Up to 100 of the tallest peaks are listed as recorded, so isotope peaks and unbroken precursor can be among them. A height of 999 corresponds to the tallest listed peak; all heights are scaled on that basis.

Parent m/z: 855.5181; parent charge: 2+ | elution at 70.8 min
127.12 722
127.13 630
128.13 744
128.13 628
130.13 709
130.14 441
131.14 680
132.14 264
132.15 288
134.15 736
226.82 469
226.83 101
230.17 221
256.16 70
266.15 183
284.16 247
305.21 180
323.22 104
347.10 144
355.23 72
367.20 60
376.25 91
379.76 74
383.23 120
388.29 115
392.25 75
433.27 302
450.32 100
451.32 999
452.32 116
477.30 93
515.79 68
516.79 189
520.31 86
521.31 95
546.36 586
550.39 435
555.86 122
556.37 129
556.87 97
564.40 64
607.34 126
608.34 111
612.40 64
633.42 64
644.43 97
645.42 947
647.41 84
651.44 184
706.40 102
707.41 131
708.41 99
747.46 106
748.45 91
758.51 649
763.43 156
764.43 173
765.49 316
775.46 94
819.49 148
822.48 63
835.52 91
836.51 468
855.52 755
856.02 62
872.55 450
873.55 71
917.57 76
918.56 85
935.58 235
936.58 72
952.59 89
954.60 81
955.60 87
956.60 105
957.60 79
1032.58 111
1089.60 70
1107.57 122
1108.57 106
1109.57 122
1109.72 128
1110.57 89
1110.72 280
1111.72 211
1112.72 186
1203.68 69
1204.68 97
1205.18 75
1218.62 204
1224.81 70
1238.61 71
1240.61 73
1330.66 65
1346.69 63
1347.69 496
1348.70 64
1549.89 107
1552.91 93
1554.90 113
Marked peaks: y(1)+ (451.32), precursor++ (855.52), reporter ion (128.13), reporter ion (134.15), reporter ion (127.12), reporter ion (130.13), reporter ion (131.14), reporter ion (127.13), reporter ion (128.13), reporter ion (130.14), reporter ion (132.15), reporter ion (132.14), y(5)+ (935.58), cleaved tag (305.21), y(1)+ 13C (452.32), a(5)+ (747.46), b(5)+ (775.46), b(2)+ (477.30), b(1)+ (376.25), y(5)-NH3+ (918.56), b(4)+ (647.41), y(5)-H2O+ (917.57), y(5)+ 13C (936.58), y(2)+ (564.40), y(4)+ (822.48), precursor++ 13C (856.02)
Proposed sequence: [TMTpro]-ATGIQLEELK[TMTpro] - 90%
Modifications: a TMTpro tag on the N-terminus and a TMTpro tag on K10; Elemental formula: C64[13C]14H134N14[15N]4O23; Calculated mass: 1709.0220 Da; Precursor error: -0.2 ppm; Share of listed intensity explained: 42%; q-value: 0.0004; Source protein: Thiol:disulfide interchange protein dsbA (dsbA, Q6MLA8); Position in protein: 338-347; Organism: Bdellovibrio bacteriovorus; Observed mass: 1709.022 Da

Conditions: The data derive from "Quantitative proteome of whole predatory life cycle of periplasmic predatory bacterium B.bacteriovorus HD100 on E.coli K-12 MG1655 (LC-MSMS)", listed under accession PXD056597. Organism(s): Bdellovibrio bacteriovorus HD100. Sample conditions: strain: HD100 and K-12 MG1655; material: cell pellet; genotype: wild type; medium: Ca/HEPES buffer. Enzyme: trypsin. Tandem mass spectra were obtained on Orbitrap Fusion Lumos.